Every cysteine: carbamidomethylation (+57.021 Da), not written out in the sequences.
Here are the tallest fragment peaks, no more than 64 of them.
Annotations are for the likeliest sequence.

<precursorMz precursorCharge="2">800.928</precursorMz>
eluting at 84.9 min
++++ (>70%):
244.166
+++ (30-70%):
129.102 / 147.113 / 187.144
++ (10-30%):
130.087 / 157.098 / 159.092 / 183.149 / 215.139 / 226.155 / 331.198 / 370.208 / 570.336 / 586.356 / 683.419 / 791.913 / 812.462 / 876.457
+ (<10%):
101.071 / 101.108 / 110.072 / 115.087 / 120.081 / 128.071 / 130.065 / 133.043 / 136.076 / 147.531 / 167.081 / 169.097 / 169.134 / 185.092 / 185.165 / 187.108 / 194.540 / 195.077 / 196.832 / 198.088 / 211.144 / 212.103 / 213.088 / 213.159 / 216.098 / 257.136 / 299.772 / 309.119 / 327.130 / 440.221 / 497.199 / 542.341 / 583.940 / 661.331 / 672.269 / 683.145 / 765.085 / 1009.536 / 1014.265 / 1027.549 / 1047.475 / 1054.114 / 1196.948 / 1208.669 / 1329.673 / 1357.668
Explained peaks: 147.11 = y(1), 244.17 = y(2), 331.20 = y(3), 661.33 = y(6), 257.14 = b(2), 570.34 = b(5), 683.42 = b(6), 812.46 = b(7), 1027.55 = b(9), 129.10 = y(1)-H2O, 130.09 = y(1)-NH3, 226.16 = y(2)-H2O, 370.21 = y(4)-H2O, 440.22 = b(4)-NH3, 1009.54 = b(9)-H2O, 542.34 = a(5), 791.91 = p-H2O 2+, 157.10 = int SP-CO, 167.08 = int SP-H2O, 185.09 = int SP, 185.17 = int VI-CO, 198.09 = int QS-H2O, 213.16 = int VI, 216.10 = int QS, 101.07 = imm. Q, 101.11 = imm. K, 159.09 = imm. W
Interpretation: (carb)-GRTVIIEQSWGSPK
Conf.: favoured

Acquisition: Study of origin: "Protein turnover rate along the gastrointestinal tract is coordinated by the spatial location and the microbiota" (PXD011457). Source organism: Mus musculus. Recorded for this sample: fraction: SAX fraction pH 11. Digest: trypsin. The method of fragmentation was HCD.